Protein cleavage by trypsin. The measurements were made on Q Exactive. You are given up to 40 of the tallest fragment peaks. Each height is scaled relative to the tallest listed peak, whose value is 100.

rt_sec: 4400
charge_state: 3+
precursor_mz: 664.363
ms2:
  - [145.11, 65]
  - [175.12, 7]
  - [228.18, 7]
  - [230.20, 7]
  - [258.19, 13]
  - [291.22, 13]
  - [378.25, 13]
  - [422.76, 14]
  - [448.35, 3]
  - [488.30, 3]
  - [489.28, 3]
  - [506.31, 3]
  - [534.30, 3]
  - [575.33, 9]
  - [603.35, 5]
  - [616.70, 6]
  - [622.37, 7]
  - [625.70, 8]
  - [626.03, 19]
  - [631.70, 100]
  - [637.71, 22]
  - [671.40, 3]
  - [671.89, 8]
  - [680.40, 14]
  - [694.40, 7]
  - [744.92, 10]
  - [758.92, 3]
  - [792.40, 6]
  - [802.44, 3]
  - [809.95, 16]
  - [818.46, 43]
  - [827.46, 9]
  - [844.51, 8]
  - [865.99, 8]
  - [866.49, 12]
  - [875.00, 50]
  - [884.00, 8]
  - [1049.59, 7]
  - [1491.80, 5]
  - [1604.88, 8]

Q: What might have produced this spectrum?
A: (itraq4)-IFEQK(itraq4)DRLS(ph)QSK(itraq4) [almost certain, 99%]

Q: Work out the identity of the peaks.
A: 145.11 cleaved tag | 230.20 a1 | 258.19 b1 | 291.22 y1 | 378.25 y2 | 422.76 y6-H3PO4^2 | 488.30 y3-H2O | 489.28 y3-NH3 | 506.31 y3 | 534.30 b3 | 575.33 y4-H3PO4 | 603.35 b7^2 | 631.70 p-H3PO4^3 | 680.40 y9-H3PO4^2 | 694.40 b9-H3PO4^2 | 744.92 y10-H3PO4^2 | 818.46 y11-H3PO4^2 | 844.51 y6-H3PO4 | 1049.59 b6